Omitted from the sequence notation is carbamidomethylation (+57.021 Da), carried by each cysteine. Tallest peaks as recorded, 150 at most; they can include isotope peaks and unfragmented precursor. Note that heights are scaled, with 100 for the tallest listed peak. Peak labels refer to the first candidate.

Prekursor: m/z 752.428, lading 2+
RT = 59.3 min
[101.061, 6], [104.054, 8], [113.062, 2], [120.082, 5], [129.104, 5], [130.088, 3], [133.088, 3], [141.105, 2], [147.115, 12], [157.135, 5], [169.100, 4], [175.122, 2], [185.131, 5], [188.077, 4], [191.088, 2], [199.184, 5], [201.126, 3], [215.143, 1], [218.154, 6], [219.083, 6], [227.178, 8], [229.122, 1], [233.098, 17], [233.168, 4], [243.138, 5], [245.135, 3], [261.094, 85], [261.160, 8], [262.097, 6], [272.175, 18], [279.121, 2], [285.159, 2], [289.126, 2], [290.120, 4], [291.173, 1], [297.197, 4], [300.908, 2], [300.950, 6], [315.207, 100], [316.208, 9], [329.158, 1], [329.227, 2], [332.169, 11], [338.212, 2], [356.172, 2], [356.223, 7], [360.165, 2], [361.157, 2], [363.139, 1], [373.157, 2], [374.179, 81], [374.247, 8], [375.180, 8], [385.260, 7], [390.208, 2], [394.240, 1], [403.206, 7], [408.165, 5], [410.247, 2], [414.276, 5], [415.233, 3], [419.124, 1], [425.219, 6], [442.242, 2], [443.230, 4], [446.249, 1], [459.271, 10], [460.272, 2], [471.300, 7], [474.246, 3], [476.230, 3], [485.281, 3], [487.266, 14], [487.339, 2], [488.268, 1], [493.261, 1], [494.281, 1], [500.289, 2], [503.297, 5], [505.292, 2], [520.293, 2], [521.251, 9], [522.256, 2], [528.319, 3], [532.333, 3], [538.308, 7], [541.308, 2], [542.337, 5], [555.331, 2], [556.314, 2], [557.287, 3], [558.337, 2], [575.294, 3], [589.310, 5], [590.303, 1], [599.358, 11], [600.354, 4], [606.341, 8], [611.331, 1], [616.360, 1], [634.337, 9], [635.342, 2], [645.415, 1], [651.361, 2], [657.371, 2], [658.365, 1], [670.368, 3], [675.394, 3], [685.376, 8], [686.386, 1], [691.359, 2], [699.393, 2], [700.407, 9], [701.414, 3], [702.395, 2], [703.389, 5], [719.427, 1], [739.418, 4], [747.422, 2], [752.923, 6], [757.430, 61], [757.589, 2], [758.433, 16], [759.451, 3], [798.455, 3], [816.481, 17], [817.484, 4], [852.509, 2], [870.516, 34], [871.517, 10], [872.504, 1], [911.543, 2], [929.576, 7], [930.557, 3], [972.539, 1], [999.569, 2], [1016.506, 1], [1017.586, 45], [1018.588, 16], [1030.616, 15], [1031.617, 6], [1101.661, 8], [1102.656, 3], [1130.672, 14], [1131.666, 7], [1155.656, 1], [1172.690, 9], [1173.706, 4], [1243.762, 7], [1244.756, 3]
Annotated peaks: y1 (147.115), y2 (218.154), y3 (315.207), y4 (414.276), y5 (471.300), y6 (542.337), y7 (599.358), y8 (700.407), y9 (757.430), y10 (870.516), y11 (1017.586), y12 (1130.672), y13 (1243.762), b2 (261.094), b3 (374.179), b4 (487.266), b5 (634.337), b6 (747.422), y1-H2O (129.104), y1-NH3 (130.088), y2-NH3 (201.126), y3-H2O (297.197), y9-H2O (739.418), y10-H2O (852.509), y11-H2O (999.569), y11-H2O 2+ (500.289), b3-H2O (356.172), a2 (233.098), a4 (459.271), a5 (606.341), a6 (719.427), int PA-CO (141.105), int PA (169.100), int LL-CO (199.184), int EL-CO (215.143), int LL (227.178), int EL (243.138), int GAGV (285.159), int ELL-H2O (338.212), int ELL (356.223), int LLF (374.247), int ELLF (503.297), Imm-M (104.054), Imm-F (120.082), b2 isotope (262.097), y3 isotope (316.208), b3 isotope (375.180), a4 isotope (460.272), b4 isotope (488.268), b5 isotope (635.342), y8 isotope (701.414), y9 isotope (758.433), y10 isotope (871.517), y11 isotope (1018.588), y12 isotope (1131.666), y13 isotope (1244.756)
Putative peptide: MELLFLGTGAGVPAK
Estimated probability: 99%
Modified residues: none | Chemical formula: C69H114N16O19S | Explained intensity: 68% | Bond coverage: 13 of 14 | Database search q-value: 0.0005 | Residues the ladder does not order: M1-E2
Probably co-isolated: AIM(+15.99)AATLGNLFIPR (2+, m/z 752.43): y1 (175.122), b2 (185.131), y2 (272.175), b3 (332.169), y3 (385.260), b4 (403.206), b5 (474.246), y4 (532.333), b6 (575.294), y5 (645.415), y7 (816.481), y9 (1030.616), y10 (1101.661), y11 (1172.690)

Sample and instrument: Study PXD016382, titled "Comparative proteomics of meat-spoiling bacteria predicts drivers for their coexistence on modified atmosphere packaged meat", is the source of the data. Sample details: material: bacterial cells; medium: meat simulation medium; time: exponential growth phase. The digest was prepared with trypsin. These are HCD spectra acquired on Q Exactive HF-X.